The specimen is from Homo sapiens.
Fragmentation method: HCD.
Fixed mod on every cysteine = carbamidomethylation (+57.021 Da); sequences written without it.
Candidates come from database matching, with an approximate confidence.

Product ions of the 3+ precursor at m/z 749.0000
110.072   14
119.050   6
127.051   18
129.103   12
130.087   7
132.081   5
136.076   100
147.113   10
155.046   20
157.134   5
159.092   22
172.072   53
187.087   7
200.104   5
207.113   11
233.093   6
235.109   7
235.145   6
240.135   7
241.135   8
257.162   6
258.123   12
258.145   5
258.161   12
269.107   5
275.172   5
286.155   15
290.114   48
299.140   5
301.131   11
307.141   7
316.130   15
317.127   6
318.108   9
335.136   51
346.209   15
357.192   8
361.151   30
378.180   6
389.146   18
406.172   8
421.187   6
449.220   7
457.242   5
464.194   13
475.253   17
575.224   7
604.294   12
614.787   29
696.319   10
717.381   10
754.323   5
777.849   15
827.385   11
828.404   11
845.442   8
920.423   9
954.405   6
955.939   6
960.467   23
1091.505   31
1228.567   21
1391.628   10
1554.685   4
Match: GNYAWVYYHMDQLEEAQK, 90%
Modified residues: none
Formula: C102H141N25O31S
Calculated monoisotopic mass: 2243.9946 Da
Matched intensity: 80%
Backbone bonds with an ion: 16 of 17
Species: Homo sapiens
Stretches of unproven order: G1-N2
Fragment matches:
imm(H)	110.072
y1-H2O	129.103
y1-NH3	130.087
imm(Y)	136.076
y1	147.113
b2-NH3	155.046
imm(W)	159.092
b2	172.072
AQ internal	200.104
YA-CO internal	207.113
YA internal	235.109
y2-H2O	257.162
AW internal	258.123
y2-NH3	258.145
WV-CO internal	258.161
HM internal	269.107
y2	275.172
WV internal	286.155
YH internal	301.131
a3	307.141
b3-H2O	317.127
b3-NH3	318.108
b3	335.136
y3	346.209
AWV internal	357.192
a4	378.180
b4-NH3	389.146
b4	406.172
YAW internal	421.187
WVY internal	449.220
y4-H2O	457.242
YYH internal	464.194
y4	475.253
b5-NH3	575.224
y5	604.294
y10^2	614.787
y11^2	696.319
y6	717.381
y12^2	777.849
y13^2	827.385
y7-NH3	828.404
y7	845.442
y14^2	920.423
y15^2	955.939
y8	960.467
y9	1091.505
y10	1228.567
y11	1391.628
y12	1554.685